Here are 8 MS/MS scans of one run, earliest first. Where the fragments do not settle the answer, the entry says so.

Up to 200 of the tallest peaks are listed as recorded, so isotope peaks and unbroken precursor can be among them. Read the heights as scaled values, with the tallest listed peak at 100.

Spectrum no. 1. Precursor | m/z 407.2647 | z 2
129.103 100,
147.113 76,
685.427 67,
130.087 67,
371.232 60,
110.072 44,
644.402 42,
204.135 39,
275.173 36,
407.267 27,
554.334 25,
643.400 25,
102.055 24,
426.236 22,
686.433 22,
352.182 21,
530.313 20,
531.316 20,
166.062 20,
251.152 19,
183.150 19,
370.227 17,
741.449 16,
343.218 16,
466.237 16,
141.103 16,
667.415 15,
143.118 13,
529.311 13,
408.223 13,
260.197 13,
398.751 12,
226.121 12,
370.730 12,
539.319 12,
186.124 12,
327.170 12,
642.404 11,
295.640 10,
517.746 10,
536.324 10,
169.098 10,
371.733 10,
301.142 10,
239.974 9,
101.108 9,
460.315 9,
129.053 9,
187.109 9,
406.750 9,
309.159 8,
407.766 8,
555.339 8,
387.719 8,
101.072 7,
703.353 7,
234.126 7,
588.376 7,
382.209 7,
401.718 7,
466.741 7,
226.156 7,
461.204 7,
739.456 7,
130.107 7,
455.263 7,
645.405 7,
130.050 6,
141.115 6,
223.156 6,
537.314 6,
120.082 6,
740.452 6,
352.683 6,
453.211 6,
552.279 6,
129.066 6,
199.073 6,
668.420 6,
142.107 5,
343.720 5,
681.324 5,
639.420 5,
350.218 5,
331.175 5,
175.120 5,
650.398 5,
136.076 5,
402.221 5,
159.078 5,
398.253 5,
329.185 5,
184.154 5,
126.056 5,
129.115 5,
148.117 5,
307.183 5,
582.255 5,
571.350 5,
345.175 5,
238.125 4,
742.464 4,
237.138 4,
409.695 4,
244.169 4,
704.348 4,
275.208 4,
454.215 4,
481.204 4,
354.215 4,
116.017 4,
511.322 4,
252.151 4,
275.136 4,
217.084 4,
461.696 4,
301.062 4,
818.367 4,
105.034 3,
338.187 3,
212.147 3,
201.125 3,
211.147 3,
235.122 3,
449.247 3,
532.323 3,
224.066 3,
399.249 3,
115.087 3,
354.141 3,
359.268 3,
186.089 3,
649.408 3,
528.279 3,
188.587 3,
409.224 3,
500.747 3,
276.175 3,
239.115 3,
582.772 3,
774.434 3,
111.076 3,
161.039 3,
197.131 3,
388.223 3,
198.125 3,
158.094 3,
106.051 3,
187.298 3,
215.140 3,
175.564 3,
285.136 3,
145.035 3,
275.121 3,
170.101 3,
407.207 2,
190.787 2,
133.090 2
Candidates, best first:
1. PQTVIKK, probability 0.25
2. KPVVDKK, probability 0.15
3. other, probability 0.60
Fragment assignments under the best match: 101.072 immonium Q, 101.108 immonium K, 129.103 y1-H2O+, 130.087 y1-NH3+, 147.113 y1+, 148.117 y1+ M+1, 198.125 a2+, 226.121 b2+, 275.208 y2+, 309.159 b3-H2O+, 327.170 b3+, 350.218 y6-NH3++, 398.253 prec-H2O++, 398.751 prec-NH3++, 399.249 prec-NH3++ M+1, 407.267 prec++, 407.766 prec++ M+1, 426.236 b4+, 511.322 a5+, 539.319 b5+, 639.420 a6+, 649.408 b6-H2O+, 650.398 b6-NH3+, 667.415 b6+, 668.420 b6+ M+1

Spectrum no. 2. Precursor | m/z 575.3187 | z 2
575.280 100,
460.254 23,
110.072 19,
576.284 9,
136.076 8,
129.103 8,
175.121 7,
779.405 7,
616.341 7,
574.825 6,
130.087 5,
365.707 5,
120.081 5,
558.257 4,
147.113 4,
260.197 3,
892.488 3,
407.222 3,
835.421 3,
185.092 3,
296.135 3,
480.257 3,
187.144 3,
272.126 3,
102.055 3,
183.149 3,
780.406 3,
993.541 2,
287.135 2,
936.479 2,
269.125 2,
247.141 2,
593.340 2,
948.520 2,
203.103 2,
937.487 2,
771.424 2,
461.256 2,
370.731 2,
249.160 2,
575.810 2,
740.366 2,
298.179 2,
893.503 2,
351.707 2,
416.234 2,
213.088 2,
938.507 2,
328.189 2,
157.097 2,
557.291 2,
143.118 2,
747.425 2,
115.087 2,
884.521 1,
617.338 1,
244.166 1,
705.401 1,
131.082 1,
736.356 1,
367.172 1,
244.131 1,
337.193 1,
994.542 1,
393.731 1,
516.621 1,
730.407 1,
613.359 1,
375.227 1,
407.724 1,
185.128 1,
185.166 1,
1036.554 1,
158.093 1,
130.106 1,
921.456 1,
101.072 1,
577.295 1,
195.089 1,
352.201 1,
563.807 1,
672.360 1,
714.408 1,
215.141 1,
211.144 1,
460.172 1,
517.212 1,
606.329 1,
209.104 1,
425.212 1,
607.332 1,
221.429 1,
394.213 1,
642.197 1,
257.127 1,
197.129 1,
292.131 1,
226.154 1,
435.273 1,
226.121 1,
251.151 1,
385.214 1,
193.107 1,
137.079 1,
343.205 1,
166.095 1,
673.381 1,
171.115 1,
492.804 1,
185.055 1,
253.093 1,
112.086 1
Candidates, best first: no confident match

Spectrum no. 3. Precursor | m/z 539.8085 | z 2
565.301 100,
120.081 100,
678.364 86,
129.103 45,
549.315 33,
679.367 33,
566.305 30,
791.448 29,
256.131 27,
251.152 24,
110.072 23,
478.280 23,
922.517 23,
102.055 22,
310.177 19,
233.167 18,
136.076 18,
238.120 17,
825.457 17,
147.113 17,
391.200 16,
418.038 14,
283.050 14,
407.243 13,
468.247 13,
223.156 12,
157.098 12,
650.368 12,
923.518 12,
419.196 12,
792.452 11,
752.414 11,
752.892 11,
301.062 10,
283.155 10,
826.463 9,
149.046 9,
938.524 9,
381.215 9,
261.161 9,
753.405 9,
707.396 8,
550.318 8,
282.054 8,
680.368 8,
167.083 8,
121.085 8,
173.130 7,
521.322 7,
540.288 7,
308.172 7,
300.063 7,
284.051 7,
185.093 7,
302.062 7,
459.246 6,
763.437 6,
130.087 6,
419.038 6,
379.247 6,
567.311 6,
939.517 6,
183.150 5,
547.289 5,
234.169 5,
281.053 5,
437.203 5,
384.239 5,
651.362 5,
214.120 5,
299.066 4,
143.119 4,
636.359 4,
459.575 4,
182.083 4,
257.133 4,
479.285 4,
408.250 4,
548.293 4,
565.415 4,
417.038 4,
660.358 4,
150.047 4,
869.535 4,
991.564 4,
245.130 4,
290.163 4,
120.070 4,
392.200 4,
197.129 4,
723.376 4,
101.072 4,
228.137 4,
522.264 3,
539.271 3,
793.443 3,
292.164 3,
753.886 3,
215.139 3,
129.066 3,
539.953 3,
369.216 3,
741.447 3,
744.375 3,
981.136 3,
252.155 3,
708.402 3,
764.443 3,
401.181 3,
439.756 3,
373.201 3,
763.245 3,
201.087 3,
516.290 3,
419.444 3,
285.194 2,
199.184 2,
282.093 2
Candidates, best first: no peptide assigned
Part of the spectrum fits: HLGVAAEIFIPSAYK (3+, m/z 539.30): 147.113 y1+, 251.152 b2+, 308.172 b3+, 310.177 y2+, 381.215 y3+, 407.243 b4+, 468.247 y4+, 478.280 b5+, 549.315 b6+, 565.301 y5+

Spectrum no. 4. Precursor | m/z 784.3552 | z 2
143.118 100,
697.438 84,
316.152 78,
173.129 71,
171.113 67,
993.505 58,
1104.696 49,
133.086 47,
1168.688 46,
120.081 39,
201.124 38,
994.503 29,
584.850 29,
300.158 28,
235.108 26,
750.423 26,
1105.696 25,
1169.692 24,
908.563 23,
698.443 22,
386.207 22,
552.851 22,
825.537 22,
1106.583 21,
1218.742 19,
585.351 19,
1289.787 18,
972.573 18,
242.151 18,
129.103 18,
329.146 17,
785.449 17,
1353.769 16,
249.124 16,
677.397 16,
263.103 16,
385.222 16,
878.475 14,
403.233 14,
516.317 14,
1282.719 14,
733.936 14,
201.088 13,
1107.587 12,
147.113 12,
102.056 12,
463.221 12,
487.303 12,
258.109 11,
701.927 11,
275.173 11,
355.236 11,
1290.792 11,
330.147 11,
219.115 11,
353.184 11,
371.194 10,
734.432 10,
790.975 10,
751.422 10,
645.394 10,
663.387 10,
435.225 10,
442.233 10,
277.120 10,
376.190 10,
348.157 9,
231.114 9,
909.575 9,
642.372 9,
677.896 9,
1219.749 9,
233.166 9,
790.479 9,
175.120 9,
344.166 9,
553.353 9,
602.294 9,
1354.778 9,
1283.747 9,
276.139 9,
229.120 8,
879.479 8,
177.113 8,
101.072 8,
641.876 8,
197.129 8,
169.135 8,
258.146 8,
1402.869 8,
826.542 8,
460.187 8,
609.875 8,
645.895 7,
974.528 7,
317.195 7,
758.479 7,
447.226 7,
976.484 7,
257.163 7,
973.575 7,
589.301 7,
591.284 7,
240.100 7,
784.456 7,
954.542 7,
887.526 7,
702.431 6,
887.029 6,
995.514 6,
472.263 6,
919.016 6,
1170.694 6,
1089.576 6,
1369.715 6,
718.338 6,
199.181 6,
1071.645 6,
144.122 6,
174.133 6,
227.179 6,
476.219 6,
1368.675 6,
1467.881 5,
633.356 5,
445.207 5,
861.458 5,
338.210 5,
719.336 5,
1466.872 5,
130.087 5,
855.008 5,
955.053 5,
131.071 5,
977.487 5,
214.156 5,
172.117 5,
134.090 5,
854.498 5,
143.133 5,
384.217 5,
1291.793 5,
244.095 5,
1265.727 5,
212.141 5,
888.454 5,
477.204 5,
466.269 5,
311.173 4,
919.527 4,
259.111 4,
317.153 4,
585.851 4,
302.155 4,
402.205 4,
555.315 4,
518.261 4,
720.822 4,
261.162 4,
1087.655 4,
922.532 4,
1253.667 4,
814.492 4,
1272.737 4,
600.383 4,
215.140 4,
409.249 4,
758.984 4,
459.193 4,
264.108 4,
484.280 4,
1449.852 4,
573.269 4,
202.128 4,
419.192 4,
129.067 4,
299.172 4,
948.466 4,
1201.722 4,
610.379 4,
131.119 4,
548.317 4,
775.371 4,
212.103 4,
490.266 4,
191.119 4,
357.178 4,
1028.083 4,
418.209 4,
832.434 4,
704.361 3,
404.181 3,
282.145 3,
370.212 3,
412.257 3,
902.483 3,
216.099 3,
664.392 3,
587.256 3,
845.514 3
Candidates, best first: unknown

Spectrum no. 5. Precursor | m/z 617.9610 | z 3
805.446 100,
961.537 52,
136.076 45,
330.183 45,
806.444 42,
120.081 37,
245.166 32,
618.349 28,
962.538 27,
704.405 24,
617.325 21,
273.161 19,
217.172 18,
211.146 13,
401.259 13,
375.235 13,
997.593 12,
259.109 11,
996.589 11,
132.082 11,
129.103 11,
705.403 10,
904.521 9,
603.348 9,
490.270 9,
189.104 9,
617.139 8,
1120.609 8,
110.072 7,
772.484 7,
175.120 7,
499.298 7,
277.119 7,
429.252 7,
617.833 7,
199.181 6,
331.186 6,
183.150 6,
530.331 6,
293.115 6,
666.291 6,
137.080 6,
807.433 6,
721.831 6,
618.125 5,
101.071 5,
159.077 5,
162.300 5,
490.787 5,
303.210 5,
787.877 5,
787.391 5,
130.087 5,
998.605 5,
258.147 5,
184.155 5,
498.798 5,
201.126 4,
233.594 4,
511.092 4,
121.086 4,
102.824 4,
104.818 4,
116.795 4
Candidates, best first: no reliable match

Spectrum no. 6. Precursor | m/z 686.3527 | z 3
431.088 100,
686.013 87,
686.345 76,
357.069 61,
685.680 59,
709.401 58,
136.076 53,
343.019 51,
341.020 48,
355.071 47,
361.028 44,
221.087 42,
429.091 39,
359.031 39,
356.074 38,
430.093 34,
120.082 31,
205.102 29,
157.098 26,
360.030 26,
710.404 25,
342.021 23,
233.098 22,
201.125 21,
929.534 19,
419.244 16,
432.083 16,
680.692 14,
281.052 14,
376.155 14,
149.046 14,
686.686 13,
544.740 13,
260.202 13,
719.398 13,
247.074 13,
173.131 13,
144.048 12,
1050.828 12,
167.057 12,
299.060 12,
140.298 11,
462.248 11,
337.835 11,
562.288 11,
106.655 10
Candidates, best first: unidentified

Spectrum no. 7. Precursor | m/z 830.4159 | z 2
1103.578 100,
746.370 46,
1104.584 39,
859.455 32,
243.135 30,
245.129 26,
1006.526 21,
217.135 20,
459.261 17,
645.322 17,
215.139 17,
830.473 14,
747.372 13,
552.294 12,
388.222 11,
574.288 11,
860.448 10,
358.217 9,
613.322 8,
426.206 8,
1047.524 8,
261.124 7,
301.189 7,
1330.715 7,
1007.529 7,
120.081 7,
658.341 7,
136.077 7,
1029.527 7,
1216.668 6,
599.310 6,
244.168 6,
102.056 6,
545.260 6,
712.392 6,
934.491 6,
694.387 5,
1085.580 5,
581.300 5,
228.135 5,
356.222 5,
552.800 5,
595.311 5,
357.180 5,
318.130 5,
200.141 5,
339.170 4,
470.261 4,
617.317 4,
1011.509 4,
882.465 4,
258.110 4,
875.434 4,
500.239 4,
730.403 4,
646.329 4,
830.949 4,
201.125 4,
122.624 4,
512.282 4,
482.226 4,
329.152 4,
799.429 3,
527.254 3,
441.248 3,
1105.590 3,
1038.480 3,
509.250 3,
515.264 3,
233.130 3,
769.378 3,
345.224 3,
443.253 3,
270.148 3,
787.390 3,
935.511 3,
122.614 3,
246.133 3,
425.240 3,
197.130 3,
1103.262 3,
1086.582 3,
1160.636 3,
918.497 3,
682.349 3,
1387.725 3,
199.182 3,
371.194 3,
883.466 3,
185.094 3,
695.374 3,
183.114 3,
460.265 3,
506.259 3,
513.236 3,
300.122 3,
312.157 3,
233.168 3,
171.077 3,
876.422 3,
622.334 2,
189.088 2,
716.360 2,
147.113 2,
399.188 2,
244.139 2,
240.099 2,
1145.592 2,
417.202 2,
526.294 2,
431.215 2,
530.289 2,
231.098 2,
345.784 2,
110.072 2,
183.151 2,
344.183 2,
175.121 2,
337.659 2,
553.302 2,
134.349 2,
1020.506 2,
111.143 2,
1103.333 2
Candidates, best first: unassigned

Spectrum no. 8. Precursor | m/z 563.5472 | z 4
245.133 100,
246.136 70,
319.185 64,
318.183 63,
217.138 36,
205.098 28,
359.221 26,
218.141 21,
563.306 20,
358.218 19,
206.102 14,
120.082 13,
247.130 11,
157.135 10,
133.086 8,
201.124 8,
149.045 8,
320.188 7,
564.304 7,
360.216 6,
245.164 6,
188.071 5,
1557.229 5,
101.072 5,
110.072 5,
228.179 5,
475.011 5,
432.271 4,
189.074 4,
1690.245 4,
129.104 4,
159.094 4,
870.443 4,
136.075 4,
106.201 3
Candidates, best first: no reliable match

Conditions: Source species: Saccharomyces cerevisiae. Recorded for this sample: material: mitochondria; genotype: fmp40 deletion; method: Orbitrap Exploris 480, DDA positive mode. Peptides were generated by digestion with trypsin. For these spectra the fragmentation method was HCD.